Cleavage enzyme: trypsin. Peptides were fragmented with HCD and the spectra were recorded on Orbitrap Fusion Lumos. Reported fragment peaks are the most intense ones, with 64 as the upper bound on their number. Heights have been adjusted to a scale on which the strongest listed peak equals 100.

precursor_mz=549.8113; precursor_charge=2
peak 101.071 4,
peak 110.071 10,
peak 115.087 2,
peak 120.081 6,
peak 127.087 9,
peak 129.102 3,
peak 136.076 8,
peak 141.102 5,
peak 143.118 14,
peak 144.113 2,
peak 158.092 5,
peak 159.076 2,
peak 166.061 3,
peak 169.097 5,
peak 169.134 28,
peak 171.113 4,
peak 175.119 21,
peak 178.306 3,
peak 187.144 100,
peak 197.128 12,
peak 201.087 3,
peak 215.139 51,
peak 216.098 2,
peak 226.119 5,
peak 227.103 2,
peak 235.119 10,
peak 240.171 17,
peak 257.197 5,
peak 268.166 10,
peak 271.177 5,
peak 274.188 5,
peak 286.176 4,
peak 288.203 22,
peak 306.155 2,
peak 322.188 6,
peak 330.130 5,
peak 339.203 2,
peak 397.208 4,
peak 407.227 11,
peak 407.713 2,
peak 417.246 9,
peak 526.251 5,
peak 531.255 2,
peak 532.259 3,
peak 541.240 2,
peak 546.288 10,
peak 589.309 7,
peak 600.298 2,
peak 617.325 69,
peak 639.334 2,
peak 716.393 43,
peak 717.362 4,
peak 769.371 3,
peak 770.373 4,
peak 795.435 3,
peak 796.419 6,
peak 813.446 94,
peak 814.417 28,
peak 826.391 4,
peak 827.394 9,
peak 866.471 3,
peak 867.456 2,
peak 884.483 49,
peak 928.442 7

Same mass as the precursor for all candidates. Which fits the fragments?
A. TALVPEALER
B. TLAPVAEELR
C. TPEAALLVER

B fits best.

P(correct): 99%
Peak assignments: 141.102 -> int. AP-CO, 143.118 -> int. VA-CO, 158.092 -> y1-NH3, 169.097 -> int. AP, 171.113 -> int. VA, 175.119 -> y1, 187.144 -> a2, 197.128 -> b2-H2O, 201.087 -> int. AE, 215.139 -> b2, 268.166 -> b3-H2O, 271.177 -> y2-NH3, 286.176 -> b3, 288.203 -> y2, 330.130 -> int. AEE, 339.203 -> int. APVA, 397.208 -> int. PVAE, 407.227 -> y7++, 417.246 -> y3, 526.251 -> int. PVAEE, 546.288 -> y4, 600.298 -> y5-NH3, 617.325 -> y5, 639.334 -> int. PVAEEL, 716.393 -> y6, 795.435 -> y7-H2O, 796.419 -> y7-NH3, 813.446 -> y7, 866.471 -> y8-H2O, 867.456 -> y8-NH3, 884.483 -> y8